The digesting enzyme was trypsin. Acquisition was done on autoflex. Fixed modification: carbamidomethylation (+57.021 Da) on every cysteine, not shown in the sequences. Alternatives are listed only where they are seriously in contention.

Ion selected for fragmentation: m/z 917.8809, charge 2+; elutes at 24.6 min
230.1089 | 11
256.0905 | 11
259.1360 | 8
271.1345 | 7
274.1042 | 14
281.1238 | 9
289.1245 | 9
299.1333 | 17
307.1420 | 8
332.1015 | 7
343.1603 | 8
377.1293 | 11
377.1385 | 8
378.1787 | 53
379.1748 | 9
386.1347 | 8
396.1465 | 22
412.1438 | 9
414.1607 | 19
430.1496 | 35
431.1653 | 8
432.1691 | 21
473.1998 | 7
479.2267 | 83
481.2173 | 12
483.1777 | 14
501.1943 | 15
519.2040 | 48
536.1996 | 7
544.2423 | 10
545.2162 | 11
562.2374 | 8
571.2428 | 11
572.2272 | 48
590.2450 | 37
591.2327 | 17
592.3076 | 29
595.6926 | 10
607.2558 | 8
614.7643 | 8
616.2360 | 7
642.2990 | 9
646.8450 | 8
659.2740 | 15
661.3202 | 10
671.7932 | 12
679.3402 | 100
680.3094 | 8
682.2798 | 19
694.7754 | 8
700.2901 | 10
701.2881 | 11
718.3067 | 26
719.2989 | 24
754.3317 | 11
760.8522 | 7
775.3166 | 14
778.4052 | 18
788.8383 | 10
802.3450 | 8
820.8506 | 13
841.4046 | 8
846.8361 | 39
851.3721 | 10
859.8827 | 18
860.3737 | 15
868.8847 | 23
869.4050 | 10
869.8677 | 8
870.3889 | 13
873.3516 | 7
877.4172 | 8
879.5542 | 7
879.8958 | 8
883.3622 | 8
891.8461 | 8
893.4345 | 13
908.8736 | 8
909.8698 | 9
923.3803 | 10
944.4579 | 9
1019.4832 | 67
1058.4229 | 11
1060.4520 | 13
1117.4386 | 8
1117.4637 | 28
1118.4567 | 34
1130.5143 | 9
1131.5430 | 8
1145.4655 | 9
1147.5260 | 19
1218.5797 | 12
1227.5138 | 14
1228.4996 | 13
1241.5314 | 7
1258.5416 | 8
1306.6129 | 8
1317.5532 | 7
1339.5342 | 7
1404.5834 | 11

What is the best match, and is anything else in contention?
AASSDSAQGS[Phospho]DVSLTACK
Certainty: 99%

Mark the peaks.
230.11 → b(3)
256.09 → int(DSA-H2O)
274.10 → int(DSA)
299.13 → b(4)-H2O
307.14 → y(2)
377.13 → int(SSDS)
378.18 → y(3)
414.16 → b(5)-H2O
432.17 → b(5)
479.23 → y(4)
501.19 → b(6)-H2O
519.20 → b(6)
572.23 → b(7)-H2O
590.25 → b(7)
592.31 → y(5)
661.32 → y(6)-H2O
679.34 → y(6)
700.29 → b(8)-H2O
718.31 → b(8)
754.33 → y(15)-H3PO4 2+
775.32 → b(9)
778.41 → y(7)
846.84 → y(16) 2+
868.88 → precursor-H3PO4 2+
873.35 → y(17)-H2O 2+
893.43 → y(8)
908.87 → precursor-H2O 2+
1019.48 → y(10)-H3PO4
1058.42 → b(12)-H3PO4
1117.46 → y(10)
1145.47 → b(13)-H3PO4
1147.53 → y(11)-H3PO4
1218.58 → y(12)-H3PO4
1227.51 → y(11)-H2O
1228.50 → y(11)-NH3
1258.54 → b(14)-H3PO4

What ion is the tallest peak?
mz=679.3402; ion=y(6); description=the last 6 residues (SLTACK), charge 1+

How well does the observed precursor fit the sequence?
The error is +1.1 ppm, given a calculated m/z of 917.8799.

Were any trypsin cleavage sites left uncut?
No missed cleavages.

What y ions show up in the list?
y2, y3, y4, y5, y6, y7, y8, y10 and y16.